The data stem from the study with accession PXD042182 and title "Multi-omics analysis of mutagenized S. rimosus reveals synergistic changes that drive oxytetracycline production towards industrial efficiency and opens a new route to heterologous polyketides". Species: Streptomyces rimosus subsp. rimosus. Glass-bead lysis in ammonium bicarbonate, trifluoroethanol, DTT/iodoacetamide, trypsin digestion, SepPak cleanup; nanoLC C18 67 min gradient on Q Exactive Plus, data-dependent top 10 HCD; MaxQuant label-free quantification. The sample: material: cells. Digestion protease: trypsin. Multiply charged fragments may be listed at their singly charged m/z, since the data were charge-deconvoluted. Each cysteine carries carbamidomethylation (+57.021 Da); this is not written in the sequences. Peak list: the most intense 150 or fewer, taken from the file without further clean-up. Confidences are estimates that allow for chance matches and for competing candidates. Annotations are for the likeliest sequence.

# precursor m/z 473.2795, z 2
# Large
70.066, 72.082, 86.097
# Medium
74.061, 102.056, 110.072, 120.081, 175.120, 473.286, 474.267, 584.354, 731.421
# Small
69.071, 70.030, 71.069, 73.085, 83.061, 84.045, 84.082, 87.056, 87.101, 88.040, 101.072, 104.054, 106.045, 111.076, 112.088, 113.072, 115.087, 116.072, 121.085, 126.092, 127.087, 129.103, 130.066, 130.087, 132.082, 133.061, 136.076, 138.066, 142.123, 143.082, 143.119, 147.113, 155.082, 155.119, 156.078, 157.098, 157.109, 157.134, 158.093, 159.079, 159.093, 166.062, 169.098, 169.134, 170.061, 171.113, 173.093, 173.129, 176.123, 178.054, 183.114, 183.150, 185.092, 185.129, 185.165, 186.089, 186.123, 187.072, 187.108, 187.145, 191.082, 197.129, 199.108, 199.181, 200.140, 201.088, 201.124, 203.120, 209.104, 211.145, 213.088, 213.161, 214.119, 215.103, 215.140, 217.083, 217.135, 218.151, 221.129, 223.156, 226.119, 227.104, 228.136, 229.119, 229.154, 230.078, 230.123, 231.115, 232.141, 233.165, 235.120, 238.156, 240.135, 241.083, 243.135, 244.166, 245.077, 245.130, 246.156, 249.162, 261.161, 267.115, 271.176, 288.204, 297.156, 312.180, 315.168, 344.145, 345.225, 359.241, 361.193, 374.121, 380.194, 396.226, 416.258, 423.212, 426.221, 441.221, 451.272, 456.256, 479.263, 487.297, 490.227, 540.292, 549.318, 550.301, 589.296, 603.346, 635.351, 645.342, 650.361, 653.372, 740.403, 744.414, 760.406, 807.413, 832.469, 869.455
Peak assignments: 175.120 y1+, 288.204 y2+, 359.241 y3+, 487.297 y4+, 584.354 y5+, 731.421 y6+, 832.469 y7+, 215.140 b2+, 157.109 y1-H2O+, 158.093 y1-NH3+, 271.176 y2-NH3+, 197.129 b2-H2O+, 187.145 a2+, 157.134 AL-CO internal, 185.129 AL internal, 217.135 FP-CO internal, 226.119 PQ internal, 245.130 FP internal, 297.156 PQA internal, 70.066 P immonium, 74.061 T immonium, 84.045 Q-NH3 immonium, 86.097 L/I immonium, 101.072 Q immonium, 112.088 R-NH3 immonium, 120.081 F immonium, 71.069 P immonium isotope, 87.101 L/I immonium isotope, 121.085 F immonium isotope, 176.123 y1+ isotope
Candidates:
* ITFPQALR, very strong, 99%
Modified residues: none; Bond coverage: 7 of 7; Source protein: ATP-dependent DNA helicase (uvrD3, A0ABY3YZV3); Position in protein: 510-517